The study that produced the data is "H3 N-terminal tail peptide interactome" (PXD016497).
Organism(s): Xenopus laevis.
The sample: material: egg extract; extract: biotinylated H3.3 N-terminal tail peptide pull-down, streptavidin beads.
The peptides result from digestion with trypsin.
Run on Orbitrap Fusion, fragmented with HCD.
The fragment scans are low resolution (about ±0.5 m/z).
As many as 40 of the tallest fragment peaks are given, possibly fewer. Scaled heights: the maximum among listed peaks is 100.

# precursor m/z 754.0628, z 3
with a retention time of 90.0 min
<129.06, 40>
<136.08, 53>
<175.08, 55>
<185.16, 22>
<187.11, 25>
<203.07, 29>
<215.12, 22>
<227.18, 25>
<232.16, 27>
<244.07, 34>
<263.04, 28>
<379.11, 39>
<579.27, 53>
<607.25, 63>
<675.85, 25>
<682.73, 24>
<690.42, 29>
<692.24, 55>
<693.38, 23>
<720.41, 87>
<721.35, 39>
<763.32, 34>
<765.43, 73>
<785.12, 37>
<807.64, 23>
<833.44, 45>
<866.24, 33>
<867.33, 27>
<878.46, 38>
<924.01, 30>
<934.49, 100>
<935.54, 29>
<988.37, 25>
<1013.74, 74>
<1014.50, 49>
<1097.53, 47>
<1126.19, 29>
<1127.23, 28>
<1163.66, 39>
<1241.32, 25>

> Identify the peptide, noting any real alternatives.
HLEVQILSDQYGNAISLFGR
Confidence: high, 99%

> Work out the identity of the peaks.
934.49 is y9, 720.41 is b6, 607.25 is b5, 175.08 is y1, 692.24 is y6 or b12^2, 136.08 is Imm-Y, 579.27 is y5, 1097.53 is y10, 833.44 is b7, 1163.66 is b10, 721.35 is b6 M+1, 379.11 is y3, 785.12 is b14^2, 763.32 is y7, 935.54 is y9 M+1, 232.16 is y2, 215.12 is y2-NH3

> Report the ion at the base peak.
For m/z 934.49, the assignment is y9: the last 9 residues (GNAISLFGR), charge 1+.

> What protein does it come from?
acetyl-CoA carboxylase (acaca.S, A0A1L8H7I7), residues 357 to 376 (shared; other genes: 2).

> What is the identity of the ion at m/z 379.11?
The peak at m/z 379.11 is assigned to y3, which represents the last 3 residues (FGR), charge 1+.

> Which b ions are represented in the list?
b5, b6, b7, b10 and b14.